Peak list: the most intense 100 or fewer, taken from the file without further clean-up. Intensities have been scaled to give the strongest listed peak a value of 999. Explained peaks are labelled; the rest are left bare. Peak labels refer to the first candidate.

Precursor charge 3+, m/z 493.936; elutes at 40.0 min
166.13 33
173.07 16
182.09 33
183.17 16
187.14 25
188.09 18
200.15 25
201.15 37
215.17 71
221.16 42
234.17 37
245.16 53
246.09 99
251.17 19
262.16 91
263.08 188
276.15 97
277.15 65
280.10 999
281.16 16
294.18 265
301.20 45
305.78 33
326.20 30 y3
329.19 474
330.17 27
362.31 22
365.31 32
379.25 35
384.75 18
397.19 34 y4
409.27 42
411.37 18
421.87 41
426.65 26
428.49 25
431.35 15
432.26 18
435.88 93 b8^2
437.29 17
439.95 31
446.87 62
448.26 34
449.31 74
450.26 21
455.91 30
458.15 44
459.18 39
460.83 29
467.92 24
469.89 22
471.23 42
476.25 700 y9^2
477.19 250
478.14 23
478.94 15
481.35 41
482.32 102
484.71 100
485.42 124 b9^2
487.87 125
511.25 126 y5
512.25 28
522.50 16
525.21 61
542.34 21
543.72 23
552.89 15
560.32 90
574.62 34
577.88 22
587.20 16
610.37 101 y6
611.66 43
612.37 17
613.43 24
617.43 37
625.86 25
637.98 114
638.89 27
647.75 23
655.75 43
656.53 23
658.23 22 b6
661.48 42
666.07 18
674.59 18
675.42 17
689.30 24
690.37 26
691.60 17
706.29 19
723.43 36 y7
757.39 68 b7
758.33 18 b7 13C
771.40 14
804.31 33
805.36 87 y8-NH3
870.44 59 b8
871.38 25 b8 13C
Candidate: TGVDREVIVNAAVH
Certainty: 99%
Mods: none; Molecular formula: C63H106N20O21; Share of listed intensity explained: 23%; Cleavages seen: 7 of 13; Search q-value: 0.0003; Protein's organism: Homo sapiens; Specificity: one end was not made by the enzyme

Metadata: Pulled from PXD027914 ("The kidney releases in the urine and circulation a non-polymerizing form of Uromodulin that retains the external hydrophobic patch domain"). This one is from Homo sapiens. Experimental condition: method: Orbitrap Fusion Lumos, chymotrypsin digest, CID. Proteins were cut into peptides with chymotrypsin. The fragmentation method was CID. Fragment m/z values are accurate only to about 0.5.